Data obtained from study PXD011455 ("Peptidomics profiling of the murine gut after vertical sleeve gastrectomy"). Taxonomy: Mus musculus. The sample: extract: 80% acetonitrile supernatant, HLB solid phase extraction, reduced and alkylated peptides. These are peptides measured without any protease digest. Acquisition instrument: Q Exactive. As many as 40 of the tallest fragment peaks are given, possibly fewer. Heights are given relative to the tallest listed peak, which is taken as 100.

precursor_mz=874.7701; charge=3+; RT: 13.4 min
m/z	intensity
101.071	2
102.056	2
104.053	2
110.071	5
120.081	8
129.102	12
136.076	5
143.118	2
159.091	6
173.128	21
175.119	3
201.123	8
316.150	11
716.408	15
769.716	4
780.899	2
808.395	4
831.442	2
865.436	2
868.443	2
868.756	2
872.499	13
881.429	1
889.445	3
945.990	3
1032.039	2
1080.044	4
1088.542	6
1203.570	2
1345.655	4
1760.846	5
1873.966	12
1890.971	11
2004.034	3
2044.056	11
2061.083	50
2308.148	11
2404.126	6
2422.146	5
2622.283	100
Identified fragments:
y1 175.119
y6 716.408
y7 831.442
y15++ 889.445
y16 1890.971
y16++ 945.990
y17 2004.034
y18 2061.083
y19++ 1088.542
y20+++ 769.716
y21 2422.146
b2 201.123
b3 316.150
y13-NH3++ 780.899
y15-NH3 1760.846
y16-NH3 1873.966
y18-NH3 2044.056
y19-NH3++ 1080.044
y21-H2O 2404.126
a2 173.128
parent-H2O+++ 868.756
parent 2622.283
imm(Q) 101.071
imm(E) 102.056
imm(M) 104.053
imm(Y) 136.076
Likeliest peptide: SLDMDGIIAEVRAQYEDIANRSR [0.90]
Modified residues: none
Backbone bonds with an ion: 10 of 22
Protein's organism: Mus musculus
Measured neutral mass: 2621.288 Da
Order not shown by the fragments: S1-L2, A9-E16, I18-S22